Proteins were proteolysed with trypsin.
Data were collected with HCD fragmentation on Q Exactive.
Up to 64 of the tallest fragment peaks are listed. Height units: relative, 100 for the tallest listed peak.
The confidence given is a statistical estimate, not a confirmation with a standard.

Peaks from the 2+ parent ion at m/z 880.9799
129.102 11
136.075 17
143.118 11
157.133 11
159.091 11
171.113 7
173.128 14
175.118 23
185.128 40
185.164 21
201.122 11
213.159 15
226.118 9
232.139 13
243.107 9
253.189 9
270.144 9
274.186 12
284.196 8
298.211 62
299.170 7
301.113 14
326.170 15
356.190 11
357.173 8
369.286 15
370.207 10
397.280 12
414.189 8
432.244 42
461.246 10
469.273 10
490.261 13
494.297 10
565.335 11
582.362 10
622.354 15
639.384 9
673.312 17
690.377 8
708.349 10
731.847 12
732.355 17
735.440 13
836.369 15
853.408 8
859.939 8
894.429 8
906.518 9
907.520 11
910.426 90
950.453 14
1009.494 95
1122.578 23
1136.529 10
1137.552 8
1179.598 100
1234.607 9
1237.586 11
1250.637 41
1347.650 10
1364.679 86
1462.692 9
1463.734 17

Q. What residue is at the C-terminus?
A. Arginine, i.e. R.

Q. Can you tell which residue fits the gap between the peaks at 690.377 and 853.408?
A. Observed difference: 163.031. Matching residue: methionine (M) with dioxidation. Residue mass: 163.030.

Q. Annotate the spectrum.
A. 143.118 -> int GI-28, 157.133 -> a(2), 171.113 -> int GI, 173.128 -> int TV-28, 175.118 -> y(1), 185.128 -> b(2), 185.164 -> int LV-28, 201.122 -> int TV, 213.159 -> int LV, 243.107 -> int NAG, 274.186 -> y(2), 284.196 -> int ALV, 298.211 -> b(3), 356.190 -> int NAGI, 369.286 -> a(4), 397.280 -> b(4), 490.261 -> y(4), 494.297 -> b(5)-17, 565.335 -> b(6)-17, 582.362 -> b(6), 622.354 -> b(7)-17, 639.384 -> b(7), 690.377 -> y(6), 735.440 -> b(8)-17, 853.408 -> y(7), 910.426 -> y(8), 1009.494 -> y(9), 1122.578 -> y(10), 1179.598 -> y(11), 1250.637 -> y(12), 1347.650 -> y(13)-17, 1364.679 -> y(13), 1463.734 -> y(14)

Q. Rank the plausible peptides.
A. IALVNAGIVGM(diox)TVSEVR
Match probability: 0.90